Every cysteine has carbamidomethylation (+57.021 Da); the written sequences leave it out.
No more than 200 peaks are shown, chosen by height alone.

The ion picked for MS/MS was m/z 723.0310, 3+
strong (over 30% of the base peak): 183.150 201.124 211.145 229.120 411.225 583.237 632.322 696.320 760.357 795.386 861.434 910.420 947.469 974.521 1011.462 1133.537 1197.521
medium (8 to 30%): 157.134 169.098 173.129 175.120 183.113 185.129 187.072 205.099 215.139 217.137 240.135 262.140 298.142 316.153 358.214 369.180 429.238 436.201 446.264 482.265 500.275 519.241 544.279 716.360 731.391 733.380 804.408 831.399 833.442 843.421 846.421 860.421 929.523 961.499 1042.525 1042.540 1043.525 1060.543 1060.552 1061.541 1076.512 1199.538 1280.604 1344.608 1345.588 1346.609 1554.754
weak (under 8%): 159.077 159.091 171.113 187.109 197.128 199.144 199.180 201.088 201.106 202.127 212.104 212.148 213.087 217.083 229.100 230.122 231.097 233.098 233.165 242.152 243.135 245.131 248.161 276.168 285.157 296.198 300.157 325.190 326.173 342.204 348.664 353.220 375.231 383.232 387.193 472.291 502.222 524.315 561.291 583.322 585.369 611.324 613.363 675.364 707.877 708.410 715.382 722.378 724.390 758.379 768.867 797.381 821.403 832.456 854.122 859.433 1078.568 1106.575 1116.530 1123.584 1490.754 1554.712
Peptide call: IDLSIAPLFGETDVLM(+15.99)CTR
Estimated confidence: 95%
Modified residues: oxidation on M16; Formula: C94H155N23O31S2; Calculated mass: 2166.0701 Da; Precursor error: +0.5 ppm; Share of listed intensity explained: 54%; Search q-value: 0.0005; Order taken from the database: I1-D2, I5-A6, P7-L8, G10-E11
Fragment matches:
m/z 175.120: y1
m/z 201.124: a2
m/z 202.127: a2 13C
m/z 229.120: b2
m/z 230.122: b2 13C
m/z 276.168: y2
m/z 298.142: internal-DLS-18
m/z 316.153: internal-DLS
m/z 342.204: b3
m/z 348.664: y5^2+
m/z 358.214: internal-PLF
m/z 411.225: b4-18
m/z 429.238: b4
m/z 436.201: y3
m/z 519.241: y4-64
m/z 524.315: b5-18
m/z 544.279: internal-PLFGE
m/z 583.237: y4
m/z 613.363: b6
m/z 632.322: y5-64
m/z 696.320: y5
m/z 731.391: y6-64
m/z 768.867: y13-18^2+
m/z 795.386: y6
m/z 846.421: y7-64
m/z 861.434: y15-17^2+
m/z 910.420: y7
m/z 947.469: y8-64
m/z 1011.462: y8
m/z 1076.512: y9-64
m/z 1133.537: y10-64
m/z 1197.521: y10
m/z 1280.604: y11-64
m/z 1344.608: y11
m/z 1554.712: y13

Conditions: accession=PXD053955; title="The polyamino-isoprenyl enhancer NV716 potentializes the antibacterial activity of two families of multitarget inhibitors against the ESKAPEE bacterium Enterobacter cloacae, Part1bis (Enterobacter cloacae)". The analysed material came from Enterobacter cloacae. Experimental condition: strain: ATCC 23355; material: cell lysate; extract: streptavidin enrichment of click-labelled proteins. The protein sample was treated with trypsin for digestion. The measurements were made on Q Exactive Plus. The software merged each recognised isotope cluster into one peak at charge 1.